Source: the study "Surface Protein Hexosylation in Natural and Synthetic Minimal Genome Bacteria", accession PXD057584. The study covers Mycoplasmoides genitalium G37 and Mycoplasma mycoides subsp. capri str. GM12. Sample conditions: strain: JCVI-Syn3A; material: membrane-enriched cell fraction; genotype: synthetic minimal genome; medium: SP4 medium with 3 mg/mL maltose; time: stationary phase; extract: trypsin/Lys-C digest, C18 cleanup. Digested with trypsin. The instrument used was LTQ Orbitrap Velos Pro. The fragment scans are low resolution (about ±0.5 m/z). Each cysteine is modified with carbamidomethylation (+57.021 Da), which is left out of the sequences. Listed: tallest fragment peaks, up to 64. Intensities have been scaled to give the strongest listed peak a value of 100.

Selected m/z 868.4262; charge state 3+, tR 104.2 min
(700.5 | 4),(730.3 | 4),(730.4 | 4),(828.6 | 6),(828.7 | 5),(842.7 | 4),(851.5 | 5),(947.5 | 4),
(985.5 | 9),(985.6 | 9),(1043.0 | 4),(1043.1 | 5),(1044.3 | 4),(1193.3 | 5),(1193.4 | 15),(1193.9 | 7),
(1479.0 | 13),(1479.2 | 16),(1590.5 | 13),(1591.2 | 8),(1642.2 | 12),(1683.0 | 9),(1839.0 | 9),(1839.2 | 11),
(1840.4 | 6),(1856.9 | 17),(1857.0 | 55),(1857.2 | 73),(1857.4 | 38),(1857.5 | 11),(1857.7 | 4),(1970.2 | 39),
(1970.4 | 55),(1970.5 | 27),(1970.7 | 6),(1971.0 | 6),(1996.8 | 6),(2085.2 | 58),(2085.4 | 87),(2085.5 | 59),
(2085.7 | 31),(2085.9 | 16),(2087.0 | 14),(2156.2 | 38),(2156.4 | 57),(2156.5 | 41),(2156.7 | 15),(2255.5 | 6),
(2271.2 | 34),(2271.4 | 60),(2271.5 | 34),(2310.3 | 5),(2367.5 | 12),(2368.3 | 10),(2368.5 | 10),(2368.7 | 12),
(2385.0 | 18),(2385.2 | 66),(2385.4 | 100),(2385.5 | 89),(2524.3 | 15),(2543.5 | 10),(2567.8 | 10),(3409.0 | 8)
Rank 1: AFNDADLQSYFFNEIKPEEVVK
Certainty: high, 90%
Mods: none
Theoretical neutral mass: 2602.2591 Da
Bonds covered: 10 of 21
Protein match: lipoate--protein ligase (TS59_0577, A0AAE2EHI8)
Protein positions: 318-339
Measured neutral mass: 2602.257 Da
Fragment annotation: y6 700.5 | b7-NH3 730.3 | y7 828.6 | y16^2 985.5 | y17^2 1043.1 | y20^2 1193.4 | y12 1479.2 | y13 1642.2 | y15-H2O 1839.2 | y15-H2O iso1 1840.4 | y15 1857.2 | y16 1970.4 | y17 2085.4 | y18 2156.4 | y19 2271.4 | y20-H2O 2367.5 | y20-NH3 2368.3 | y20 2385.4